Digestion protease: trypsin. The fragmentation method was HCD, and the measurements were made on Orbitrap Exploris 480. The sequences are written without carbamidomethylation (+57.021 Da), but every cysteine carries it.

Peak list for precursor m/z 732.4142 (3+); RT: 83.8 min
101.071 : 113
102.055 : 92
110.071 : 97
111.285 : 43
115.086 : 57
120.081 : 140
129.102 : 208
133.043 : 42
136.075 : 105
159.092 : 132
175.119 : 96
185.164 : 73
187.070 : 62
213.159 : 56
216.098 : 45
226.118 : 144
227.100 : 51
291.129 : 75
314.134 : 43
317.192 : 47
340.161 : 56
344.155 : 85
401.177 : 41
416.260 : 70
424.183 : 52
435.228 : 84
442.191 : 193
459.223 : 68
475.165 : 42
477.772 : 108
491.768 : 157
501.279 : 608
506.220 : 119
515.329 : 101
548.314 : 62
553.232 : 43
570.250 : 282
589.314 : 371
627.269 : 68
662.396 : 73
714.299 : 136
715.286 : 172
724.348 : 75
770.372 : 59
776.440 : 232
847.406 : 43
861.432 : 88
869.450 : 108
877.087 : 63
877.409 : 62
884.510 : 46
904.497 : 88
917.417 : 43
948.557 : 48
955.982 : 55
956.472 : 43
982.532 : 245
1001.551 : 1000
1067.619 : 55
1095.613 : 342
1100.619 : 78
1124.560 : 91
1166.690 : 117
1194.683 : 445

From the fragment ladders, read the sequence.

The uncharged mass of the precursor at m/z 732.4142 (3+) is 2194.221 Da.

y ladder as read from the C-terminus, with water plus a proton (19.018) as the base:
y1 175.119: +156.101 = R
y3 317.192: +142.073 = perhaps A + A
y4 416.260: +99.068 = V
y5 515.329: +99.069 = V
y6 662.396: +147.067 = F
y7 776.440: +114.044 = N
y8 904.497: +128.057 = Q
y9 1001.551: +97.054 = P
y10 1100.619: +99.068 = V
Subtracting the last y ion from MH+: 1094.61 = an open gap

The b-ion series, read from the N-terminus, with a start of 1.007 (one proton):
b(n) 187.070: +186.063 = a gap that fits W, or A + D, or E + G (order open)
b(n) 770.372: +583.302 = an open gap
b(n) 869.450: +99.078 = V
b(n) 982.532: +113.082 = L/I
b(n) 1095.613: +113.081 = L/I
b(n) 1194.683: +99.070 = V

Combined: [186.063 Da][583.302 Da]VLLVPQNFVV[142.073 Da]R. These steps give only the mass of each gap. L is written for L/I.

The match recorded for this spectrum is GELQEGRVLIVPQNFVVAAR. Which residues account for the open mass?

GE weighs 186.064, for the gap of 186.063.
LQEGR weighs 583.308, for the gap of 583.302.
AA weighs 142.074, for the gap of 142.073.
Peptide mass: 2194.222 Da (calculated).

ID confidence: high
Fragment ions: 101.07 = imm(Q); 102.06 = imm(E); 120.08 = imm(F); 175.12 = y1; 185.16 = int. VL-28; 187.07 = b2; 213.16 = int. VL; 226.12 = int. PQ; 317.19 = y3; 340.16 = int. PQN; 416.26 = y4; 435.23 = b8^2+; 491.77 = b9^2+; 501.28 = y9^2+; 515.33 = y5; 548.31 = b10^2+; 662.40 = y6; 770.37 = b7; 776.44 = y7; 869.45 = b8; 884.51 = y16^2+; 904.50 = y8; 982.53 = b9; 1001.55 = y9; 1067.62 = a10; 1095.61 = b10; 1100.62 = y10; 1166.69 = a11; 1194.68 = b11